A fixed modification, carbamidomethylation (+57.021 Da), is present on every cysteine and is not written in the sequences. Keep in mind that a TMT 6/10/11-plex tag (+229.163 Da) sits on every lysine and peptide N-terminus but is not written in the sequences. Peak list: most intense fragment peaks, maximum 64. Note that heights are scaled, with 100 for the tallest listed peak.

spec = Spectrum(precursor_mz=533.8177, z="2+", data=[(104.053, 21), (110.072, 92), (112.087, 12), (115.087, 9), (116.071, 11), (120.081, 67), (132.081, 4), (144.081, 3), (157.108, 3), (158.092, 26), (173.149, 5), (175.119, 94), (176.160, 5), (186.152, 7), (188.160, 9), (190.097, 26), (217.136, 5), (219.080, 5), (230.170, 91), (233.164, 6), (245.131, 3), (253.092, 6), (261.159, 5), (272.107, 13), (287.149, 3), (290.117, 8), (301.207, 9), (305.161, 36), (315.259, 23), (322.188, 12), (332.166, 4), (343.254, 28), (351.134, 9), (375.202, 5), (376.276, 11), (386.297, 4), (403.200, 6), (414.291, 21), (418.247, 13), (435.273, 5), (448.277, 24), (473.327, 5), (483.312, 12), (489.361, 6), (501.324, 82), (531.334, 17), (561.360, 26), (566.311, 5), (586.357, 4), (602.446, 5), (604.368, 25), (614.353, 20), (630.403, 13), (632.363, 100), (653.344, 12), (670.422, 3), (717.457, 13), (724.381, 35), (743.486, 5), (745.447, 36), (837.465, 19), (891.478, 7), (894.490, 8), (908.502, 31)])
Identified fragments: 104.05 (immonium M); 112.09 (immonium R-NH3); 120.08 (immonium F); 157.11 (y1-H2O); 158.09 (y1-NH3); 175.12 (y1); 217.14 (internal MI-CO); 219.08 (internal SM); 230.17 (cleaved tag); 233.16 (internal IF-CO); 245.13 (internal MI); 261.16 (internal IF); 272.11 (internal ASM-H2O); 290.12 (internal ASM); 305.16 (y2-NH3); 315.26 (a1); 322.19 (y2); 332.17 (internal SMI); 343.25 (b1); 386.30 (a2); 403.20 (internal ASMI); 414.29 (b2); 418.25 (y3-NH3); 435.27 (y3); 473.33 (a3); 483.31 (b3-H2O); 501.32 (b3); 566.31 (y4); 604.37 (a4); 614.35 (b4-H2O); 632.36 (b4); 653.34 (y5); 717.46 (a5); 724.38 (y6); 745.45 (b5)
Rank 1: LASMIFR (99%)
Modifications: only the fixed ones
Calculated mass: 1065.6208 Da
Precursor mass error: +0.1 ppm
Matched intensity: 69%
Bond coverage: 6 of 6
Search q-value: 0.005
Observed mass: 1065.621 Da

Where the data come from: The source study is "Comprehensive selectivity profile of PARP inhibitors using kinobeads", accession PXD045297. Sampled organism(s): Homo sapiens. The sample: material: lysate mix of HEK293, K-562, HepG2 cells and placenta; method: kinobeads pull-down, TMT labelled. The digestion used trypsin.